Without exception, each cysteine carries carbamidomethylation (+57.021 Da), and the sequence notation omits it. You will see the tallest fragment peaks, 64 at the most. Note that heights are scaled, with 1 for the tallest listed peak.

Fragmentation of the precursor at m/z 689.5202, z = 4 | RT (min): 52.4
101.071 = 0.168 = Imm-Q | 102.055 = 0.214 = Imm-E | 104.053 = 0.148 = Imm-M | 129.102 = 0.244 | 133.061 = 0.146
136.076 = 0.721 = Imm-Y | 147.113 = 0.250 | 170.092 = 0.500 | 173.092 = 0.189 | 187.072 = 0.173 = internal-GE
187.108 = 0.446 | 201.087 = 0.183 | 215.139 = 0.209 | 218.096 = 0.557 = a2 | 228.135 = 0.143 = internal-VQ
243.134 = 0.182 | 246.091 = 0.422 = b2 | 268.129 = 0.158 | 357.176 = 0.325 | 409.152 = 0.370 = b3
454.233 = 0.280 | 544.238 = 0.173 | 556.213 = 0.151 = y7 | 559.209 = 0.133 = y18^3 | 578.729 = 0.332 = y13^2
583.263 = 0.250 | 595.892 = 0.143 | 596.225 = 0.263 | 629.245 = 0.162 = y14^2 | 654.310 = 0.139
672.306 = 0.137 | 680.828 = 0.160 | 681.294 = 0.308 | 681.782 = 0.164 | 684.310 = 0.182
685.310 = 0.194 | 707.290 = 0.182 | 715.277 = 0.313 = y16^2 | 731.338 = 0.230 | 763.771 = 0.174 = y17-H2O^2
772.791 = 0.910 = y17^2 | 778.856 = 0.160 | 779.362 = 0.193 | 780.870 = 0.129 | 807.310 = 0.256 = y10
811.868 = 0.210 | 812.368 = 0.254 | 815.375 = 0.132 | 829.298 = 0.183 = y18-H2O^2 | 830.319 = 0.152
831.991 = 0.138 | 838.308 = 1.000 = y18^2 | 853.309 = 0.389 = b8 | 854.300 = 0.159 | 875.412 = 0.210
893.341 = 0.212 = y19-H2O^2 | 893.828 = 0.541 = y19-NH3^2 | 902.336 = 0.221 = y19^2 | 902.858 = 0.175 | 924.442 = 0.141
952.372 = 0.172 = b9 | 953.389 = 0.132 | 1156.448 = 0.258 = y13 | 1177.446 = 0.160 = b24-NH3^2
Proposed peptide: NMYSGGENVQMN[+0.9840]GDTPHDGGHGGGGHGD, probable, 90%
Mods: deamidation on N12 | Elemental formula: C108H155N37O45S2 | Cleavages seen: 11 of 27 | From protein: Electrogenic sodium bicarbonate cotransporter 1 (SLC4A4, Q9Y6R1) | Position in protein: 405-432 | Organism: Homo sapiens

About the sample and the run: The specimen is from Homo sapiens. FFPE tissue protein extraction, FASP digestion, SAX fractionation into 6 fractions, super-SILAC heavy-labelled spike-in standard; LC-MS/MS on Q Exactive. Sample details: material: prostate tissue, FFPE radical prostatectomy; extract: whole cell protein extract, FASP digest; method: super-SILAC spike-in, SAX fractionation, Q Exactive. Method used for fragmentation: HCD.